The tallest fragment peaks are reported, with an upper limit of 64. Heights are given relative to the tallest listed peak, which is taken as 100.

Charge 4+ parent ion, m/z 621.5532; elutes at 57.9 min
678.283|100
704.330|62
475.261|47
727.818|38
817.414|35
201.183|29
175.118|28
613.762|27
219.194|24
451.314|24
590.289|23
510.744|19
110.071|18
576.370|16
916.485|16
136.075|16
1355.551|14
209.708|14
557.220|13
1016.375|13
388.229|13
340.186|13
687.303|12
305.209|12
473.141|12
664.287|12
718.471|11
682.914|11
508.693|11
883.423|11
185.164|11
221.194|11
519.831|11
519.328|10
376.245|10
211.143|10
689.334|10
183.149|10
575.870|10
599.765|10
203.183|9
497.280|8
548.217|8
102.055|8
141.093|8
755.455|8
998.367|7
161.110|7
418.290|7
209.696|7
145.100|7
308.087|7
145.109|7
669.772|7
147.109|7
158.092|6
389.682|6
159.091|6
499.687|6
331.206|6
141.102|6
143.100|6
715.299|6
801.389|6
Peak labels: y1 +R = 175.12, y3 +GV = 331.21, y4 +G = 388.23, y5 +S = 475.26, y6 +D = 590.29, y7 +N = 704.33, y8 +I = 817.41, y9 +V = 916.49, b3 +C(+45.99)WH = 473.14, b8 = 1016.38, b8^2 = 508.69, b9^2 +P = 557.22, b10^2 +L = 613.76, b11 +E = 1355.55, b11^2 = 678.28, b12^2 +V = 727.82, y1-NH3 = 158.09, y7-NH3 = 687.30, b8-H2O = 998.37, b8-H2O^2 = 499.69, b9-H2O^2 = 548.22, b11-NH3^2 = 669.77, a2 = 308.09, internal-PL-CO = 183.15, internal-PL = 211.14, internal-PLE = 340.19, imm E = 102.06, imm H = 110.07, imm W = 159.09
Interpretation: C(+45.99)WHGRENSPLEVIVINDSGGVR, 99%
Modifications: methylthio (MMTS) blocking on C1
Bonds covered: 14 of 21
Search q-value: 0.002

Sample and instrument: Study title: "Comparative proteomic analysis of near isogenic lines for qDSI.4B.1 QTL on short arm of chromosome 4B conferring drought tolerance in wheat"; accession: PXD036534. Source species: Triticum aestivum. Experimental condition: strain: near-isogenic line pair qDSI.4B.1-8; material: flag leaf; time: 7 days after anthesis; fraction: 8. The proteins were cleaved with trypsin. What were the spectra measured on? Q Exactive HF.